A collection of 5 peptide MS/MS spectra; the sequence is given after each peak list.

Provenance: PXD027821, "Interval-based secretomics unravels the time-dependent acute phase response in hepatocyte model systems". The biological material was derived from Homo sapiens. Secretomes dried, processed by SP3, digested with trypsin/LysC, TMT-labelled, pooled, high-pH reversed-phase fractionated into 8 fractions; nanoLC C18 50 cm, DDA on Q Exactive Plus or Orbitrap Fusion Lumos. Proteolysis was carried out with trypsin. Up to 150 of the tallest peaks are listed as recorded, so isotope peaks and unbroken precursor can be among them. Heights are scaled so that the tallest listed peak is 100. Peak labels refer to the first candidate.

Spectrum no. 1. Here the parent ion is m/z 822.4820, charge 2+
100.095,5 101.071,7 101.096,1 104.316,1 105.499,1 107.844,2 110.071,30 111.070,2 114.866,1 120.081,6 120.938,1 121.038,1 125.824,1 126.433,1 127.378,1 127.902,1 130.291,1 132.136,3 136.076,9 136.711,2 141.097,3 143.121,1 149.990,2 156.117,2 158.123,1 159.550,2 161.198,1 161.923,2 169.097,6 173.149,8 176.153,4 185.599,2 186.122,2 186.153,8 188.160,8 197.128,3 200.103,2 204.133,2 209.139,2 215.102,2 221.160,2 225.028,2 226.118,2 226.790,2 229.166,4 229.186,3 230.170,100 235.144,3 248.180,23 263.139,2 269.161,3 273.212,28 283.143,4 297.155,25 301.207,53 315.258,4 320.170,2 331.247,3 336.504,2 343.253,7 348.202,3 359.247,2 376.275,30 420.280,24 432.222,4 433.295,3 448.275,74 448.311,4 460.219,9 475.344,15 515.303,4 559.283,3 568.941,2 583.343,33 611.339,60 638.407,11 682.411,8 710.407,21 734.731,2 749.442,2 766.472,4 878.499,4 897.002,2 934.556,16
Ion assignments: 376.275 -> y1 +K[TMT6plex]; 475.344 -> y2 +V; 638.407 -> y3 +Y; 766.472 -> y4 +Q; 934.556 -> y6 +PA; 301.207 -> b1 +[TMT6plex]-A; 448.275 -> b2 +F; 611.339 -> b3 +Y; 710.407 -> b4 +V; 878.499 -> b6 +PA; 359.247 -> y1-NH3; 749.442 -> y4-NH3; 273.212 -> a1; 420.280 -> a2; 583.343 -> a3; 682.411 -> a4; 169.097 -> PA internal; 197.128 -> VP internal; 200.103 -> AQ internal; 235.144 -> YV-CO internal; 263.139 -> YV internal; 297.155 -> PAQ internal; 460.219 -> PAQY internal; 559.283 -> PAQYV internal; 101.071 -> imm(Q); 120.081 -> imm(F); 136.076 -> imm(Y); 230.170 -> cleaved tag
Proposed sequence: [TMT6plex]-AFYVPAQYVK[TMT6plex] - almost certain, 99%
Mods: a TMT 6/10/11-plex tag on the N-terminus and a TMT 6/10/11-plex tag on K10
Formula: C75[13C]8H124N14[15N]2O18
Intensity explained: 74%

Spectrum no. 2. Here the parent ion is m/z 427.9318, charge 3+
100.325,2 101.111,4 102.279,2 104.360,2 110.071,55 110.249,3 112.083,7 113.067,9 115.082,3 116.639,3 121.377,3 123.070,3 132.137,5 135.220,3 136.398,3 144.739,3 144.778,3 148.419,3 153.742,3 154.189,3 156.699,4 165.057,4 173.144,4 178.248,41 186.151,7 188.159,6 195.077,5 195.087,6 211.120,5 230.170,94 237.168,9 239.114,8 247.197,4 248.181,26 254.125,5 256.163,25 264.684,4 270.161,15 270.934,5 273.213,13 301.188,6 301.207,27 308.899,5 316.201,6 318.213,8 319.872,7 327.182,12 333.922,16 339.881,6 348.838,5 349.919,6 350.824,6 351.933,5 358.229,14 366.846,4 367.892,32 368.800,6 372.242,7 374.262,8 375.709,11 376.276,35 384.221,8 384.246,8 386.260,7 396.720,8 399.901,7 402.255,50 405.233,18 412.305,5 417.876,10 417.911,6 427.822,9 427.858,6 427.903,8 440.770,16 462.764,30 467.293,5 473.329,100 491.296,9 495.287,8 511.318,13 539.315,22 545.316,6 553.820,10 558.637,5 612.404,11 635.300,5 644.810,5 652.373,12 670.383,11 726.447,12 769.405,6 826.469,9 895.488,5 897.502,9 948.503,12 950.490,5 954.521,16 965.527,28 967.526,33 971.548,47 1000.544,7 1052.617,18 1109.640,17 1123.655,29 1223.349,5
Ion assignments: 376.276 -> y1 +K[TMT6plex]; 473.329 -> y2 +P; 237.168 -> y2(2+); 372.242 -> y4(2+) +NR; 440.770 -> y5(2+) +H; 491.296 -> y6(2+) +T; 301.207 -> b1 +[TMT6plex]-A; 402.255 -> b2 +T; 539.315 -> b3 +H; 270.161 -> b3(2+); 327.182 -> b4(2+) +N; 405.233 -> b5(2+) +R; 612.404 -> y3-NH3; 726.447 -> y4-NH3; 384.246 -> b2-H2O; 396.720 -> b5-NH3(2+); 273.213 -> a1; 374.262 -> a2; 511.318 -> a3; 110.071 -> imm(H); 230.170 -> cleaved tag
Proposed sequence: [TMT6plex]-ATHNRPK[TMT6plex] - almost certain, 99%
Mods: a TMT 6/10/11-plex tag on the N-terminus and a TMT 6/10/11-plex tag on K7
Formula: C50[13C]8H98N16[15N]2O14
Intensity explained: 41%

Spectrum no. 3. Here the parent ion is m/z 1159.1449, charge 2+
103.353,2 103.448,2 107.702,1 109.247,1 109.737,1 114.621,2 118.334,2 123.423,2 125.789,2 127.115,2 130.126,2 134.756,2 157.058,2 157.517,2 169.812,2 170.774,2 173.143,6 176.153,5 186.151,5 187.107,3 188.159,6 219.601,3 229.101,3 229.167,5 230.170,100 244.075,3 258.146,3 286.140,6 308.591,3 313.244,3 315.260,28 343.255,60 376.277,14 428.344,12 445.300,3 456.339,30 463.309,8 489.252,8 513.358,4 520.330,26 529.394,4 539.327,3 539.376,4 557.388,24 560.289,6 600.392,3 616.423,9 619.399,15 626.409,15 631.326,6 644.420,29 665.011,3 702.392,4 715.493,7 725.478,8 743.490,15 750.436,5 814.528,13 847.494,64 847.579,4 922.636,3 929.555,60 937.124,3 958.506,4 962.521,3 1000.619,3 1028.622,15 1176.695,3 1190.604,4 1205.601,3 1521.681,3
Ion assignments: 376.277 -> y1 +K[TMT6plex]; 463.309 -> y2 +S; 520.330 -> y3 +G; 619.399 -> y4 +V; 750.436 -> y5 +M; 847.494 -> y6 +P; 962.521 -> y7 +D; 1190.604 -> y9 +NN; 343.255 -> b1 +[TMT6plex]-L; 456.339 -> b2 +I; 557.388 -> b3 +T; 644.420 -> b4 +S; 743.490 -> b5 +V; 814.528 -> b6 +A; 929.555 -> b7 +D; 1028.622 -> b8 +V; 445.300 -> y2-H2O; 539.376 -> b3-H2O; 626.409 -> b4-H2O; 725.478 -> b5-H2O; 315.260 -> a1; 428.344 -> a2; 529.394 -> a3; 616.423 -> a4; 715.493 -> a5; 187.107 -> SV internal; 229.101 -> PM internal; 258.146 -> SVA internal; 286.140 -> VAD internal; 230.170 -> cleaved tag
Proposed sequence: [TMT6plex]-LITSVADVVNNDPMVGSK[TMT6plex] - almost certain, 99%
Mods: a TMT 6/10/11-plex tag on the N-terminus and a TMT 6/10/11-plex tag on K18
Formula: C95[13C]8H175N23[15N]2O32S
Intensity explained: 82%

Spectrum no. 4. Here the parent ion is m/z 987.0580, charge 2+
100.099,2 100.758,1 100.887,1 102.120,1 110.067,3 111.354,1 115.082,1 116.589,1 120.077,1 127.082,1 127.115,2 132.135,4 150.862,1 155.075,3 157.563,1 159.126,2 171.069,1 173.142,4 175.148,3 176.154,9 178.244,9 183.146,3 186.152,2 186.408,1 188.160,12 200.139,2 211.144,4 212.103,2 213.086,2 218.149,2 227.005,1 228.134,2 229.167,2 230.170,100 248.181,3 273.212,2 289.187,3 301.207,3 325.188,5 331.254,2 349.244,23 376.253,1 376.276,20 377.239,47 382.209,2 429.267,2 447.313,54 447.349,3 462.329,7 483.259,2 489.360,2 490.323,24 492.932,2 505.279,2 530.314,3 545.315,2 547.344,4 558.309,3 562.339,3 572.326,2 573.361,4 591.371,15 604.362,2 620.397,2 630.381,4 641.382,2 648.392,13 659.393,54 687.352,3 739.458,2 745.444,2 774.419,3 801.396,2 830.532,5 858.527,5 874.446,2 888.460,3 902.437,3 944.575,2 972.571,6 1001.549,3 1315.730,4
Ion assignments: 376.276 -> y1 +K[TMT6plex]; 447.313 -> y2 +A; 562.339 -> y3 +D; 659.393 -> y4 +P; 774.419 -> y5 +D; 888.460 -> y6 +N; 1001.549 -> y7 +L; 377.239 -> b1 +[TMT6plex]-F; 490.323 -> b2 +L; 591.371 -> b3 +T; 648.392 -> b4 +G; 745.444 -> b5 +P; 858.527 -> b6 +L; 972.571 -> b7 +N; 545.315 -> y3-NH3; 641.382 -> y4-H2O; 573.361 -> b3-H2O; 630.381 -> b4-H2O; 349.244 -> a1; 462.329 -> a2; 620.397 -> a4; 830.532 -> a6; 944.575 -> a7; 200.139 -> LN-CO internal; 211.144 -> PL internal; 213.086 -> DP internal; 228.134 -> LN internal; 325.188 -> PLN internal; 382.209 -> GPLN internal; 230.170 -> cleaved tag
Proposed sequence: [TMT6plex]-FLTGPLNLNDPDAK[TMT6plex] - almost certain, 99%
Mods: a TMT 6/10/11-plex tag on the N-terminus and a TMT 6/10/11-plex tag on K14
Formula: C84[13C]8H147N19[15N]2O26
Intensity explained: 76%

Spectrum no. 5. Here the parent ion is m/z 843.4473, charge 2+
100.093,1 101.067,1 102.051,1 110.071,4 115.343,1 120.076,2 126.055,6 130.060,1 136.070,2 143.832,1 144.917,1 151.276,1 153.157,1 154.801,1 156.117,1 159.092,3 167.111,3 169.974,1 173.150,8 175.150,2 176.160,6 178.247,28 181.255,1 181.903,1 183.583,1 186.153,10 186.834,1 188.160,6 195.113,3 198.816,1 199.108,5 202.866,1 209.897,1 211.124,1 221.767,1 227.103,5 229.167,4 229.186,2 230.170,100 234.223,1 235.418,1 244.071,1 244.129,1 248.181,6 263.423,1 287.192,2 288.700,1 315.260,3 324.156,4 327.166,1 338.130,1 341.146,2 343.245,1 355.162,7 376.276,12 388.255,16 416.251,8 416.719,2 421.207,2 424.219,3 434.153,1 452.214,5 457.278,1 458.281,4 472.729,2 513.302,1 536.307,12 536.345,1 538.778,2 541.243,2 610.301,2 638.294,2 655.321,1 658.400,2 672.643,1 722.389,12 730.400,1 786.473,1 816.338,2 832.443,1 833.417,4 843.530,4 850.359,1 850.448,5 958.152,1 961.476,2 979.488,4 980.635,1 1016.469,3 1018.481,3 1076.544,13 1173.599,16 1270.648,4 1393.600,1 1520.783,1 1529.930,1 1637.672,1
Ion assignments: 376.276 -> y1 +K[TMT6plex]; 536.307 -> y2 +C[Carbamidomethyl]; 722.389 -> y3 +W; 850.448 -> y4 +Q; 979.488 -> y5 +E; 1076.544 -> y6 +P; 538.778 -> y6(2+); 1173.599 -> y7 +P; 1270.648 -> y8 +P; 416.251 -> b1 +[TMT6plex]-W; 513.302 -> b2 +P; 833.417 -> y4-NH3; 961.476 -> y5-H2O; 388.255 -> a1; 324.156 -> PPE internal; 355.162 -> PEQ internal; 421.207 -> PPPE internal; 452.214 -> PPEQ internal; 541.243 -> PEQW internal; 638.294 -> PPEQW internal; 159.092 -> imm(W); 230.170 -> cleaved tag
Proposed sequence: [TMT6plex]-WPPPEQWC[Carbamidomethyl]K[TMT6plex] - almost certain, 99%
Mods: a TMT 6/10/11-plex tag on the N-terminus, carbamidomethylation on C8 and a TMT 6/10/11-plex tag on K9
Formula: C74[13C]8H118N16[15N]2O18S
Intensity explained: 56%